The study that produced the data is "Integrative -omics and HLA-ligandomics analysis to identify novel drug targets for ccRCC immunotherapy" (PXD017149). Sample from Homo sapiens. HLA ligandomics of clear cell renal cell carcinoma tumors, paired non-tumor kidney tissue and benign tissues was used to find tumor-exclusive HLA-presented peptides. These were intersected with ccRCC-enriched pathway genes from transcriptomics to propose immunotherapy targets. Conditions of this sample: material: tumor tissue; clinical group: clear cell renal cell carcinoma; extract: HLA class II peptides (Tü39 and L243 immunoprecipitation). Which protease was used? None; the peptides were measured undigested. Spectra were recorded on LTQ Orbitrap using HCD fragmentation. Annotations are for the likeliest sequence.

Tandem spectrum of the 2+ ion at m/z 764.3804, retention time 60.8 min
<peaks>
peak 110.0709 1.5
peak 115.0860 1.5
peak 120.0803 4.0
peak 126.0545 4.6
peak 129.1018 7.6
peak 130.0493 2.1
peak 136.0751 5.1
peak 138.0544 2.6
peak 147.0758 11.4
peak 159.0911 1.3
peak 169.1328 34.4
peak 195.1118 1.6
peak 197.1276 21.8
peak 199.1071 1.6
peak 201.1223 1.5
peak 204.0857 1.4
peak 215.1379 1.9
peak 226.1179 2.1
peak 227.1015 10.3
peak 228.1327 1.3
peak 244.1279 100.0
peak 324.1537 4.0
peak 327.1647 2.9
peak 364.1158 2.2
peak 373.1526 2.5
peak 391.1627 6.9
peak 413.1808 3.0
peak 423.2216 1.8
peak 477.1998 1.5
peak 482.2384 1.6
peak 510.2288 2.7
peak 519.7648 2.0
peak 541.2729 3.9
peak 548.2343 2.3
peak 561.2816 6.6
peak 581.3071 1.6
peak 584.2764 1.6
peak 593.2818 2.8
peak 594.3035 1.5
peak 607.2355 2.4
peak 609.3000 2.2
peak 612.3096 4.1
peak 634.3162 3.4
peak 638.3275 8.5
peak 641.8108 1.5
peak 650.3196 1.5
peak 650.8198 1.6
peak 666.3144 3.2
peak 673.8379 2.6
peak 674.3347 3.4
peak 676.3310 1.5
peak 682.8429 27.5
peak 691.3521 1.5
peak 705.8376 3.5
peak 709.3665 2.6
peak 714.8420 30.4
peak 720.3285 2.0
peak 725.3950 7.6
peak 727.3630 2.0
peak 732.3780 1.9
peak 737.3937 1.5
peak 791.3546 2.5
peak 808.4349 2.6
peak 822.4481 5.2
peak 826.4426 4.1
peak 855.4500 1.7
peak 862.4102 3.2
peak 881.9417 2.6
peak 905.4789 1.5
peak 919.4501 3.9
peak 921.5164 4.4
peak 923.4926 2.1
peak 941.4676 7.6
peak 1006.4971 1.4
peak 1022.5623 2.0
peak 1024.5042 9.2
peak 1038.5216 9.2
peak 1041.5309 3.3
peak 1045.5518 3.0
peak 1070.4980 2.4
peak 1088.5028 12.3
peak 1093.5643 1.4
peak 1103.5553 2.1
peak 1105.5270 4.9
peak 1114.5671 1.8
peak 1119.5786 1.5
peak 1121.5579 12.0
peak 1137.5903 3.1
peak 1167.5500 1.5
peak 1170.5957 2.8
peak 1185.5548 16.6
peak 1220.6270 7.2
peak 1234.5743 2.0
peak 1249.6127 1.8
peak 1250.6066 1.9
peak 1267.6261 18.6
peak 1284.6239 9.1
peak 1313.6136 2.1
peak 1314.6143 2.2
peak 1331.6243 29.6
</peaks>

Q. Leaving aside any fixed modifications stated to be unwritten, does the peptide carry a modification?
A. Affirmative: oxidation on M11.

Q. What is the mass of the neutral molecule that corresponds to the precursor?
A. A neutral mass of 1526.746 Da follows from (m/z − 1.00728) × 2.

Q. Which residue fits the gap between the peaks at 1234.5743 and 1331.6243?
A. The observed gap, 97.0500, agrees with the residue mass of proline (P), 97.0528.

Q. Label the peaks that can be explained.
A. {"y1-NH3": 130.0493, "y1": 147.0758, "imm(W)": 159.0911, "a2": 169.1328, "int. PP": 195.1118, "b2": 197.1276, "int. LT": 215.1379, "y2-H2O": 226.1179, "y2-NH3": 227.1015, "y2": 244.1279, "int. PPE": 324.1537, "y3-CH4SO": 327.1647, "int. TDM[+15.9949]": 364.1158, "y3-H2O": 373.1526, "y3": 391.1627, "int. PEW": 413.1808, "b4": 423.2216, "int. LTDM[+15.9949]": 477.1998, "int. PPEW": 510.2288, "int. PEWK": 541.2729, "a5": 581.3071, "y5": 607.2355, "b5": 609.3000, "int. PEWKA": 612.3096, "y11-CH4SO++": 634.3162, "int. PPEWK": 638.3275, "y11++": 666.3144, "y12-CH4SO++": 682.8429, "y12-H2O++": 705.8376, "int. PPEWKA": 709.3665, "y12++": 714.8420, "int. PEWKAL": 725.3950, "y7-CH4SO": 727.3630, "parent-CH4SO++": 732.3780, "b6": 737.3937, "y7": 791.3546, "b7": 808.4349, "y8-CH4SO": 855.4500, "y8": 919.4501, "b8": 921.5164, "b9": 1022.5623, "y9-CH4SO": 1041.5309, "y9-NH3": 1088.5028, "y9": 1105.5270, "b10-H2O": 1119.5786, "b10": 1137.5903, "b11-CH4SO": 1220.6270, "y10": 1234.5743, "y11-CH4SO": 1267.6261, "b11": 1284.6239, "y11-H2O": 1313.6136, "y11-H2O 13C": 1314.6143, "y11": 1331.6243}

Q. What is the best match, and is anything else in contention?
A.
1. VPPEWKALTDM[+15.9949]PQ: firm, 99%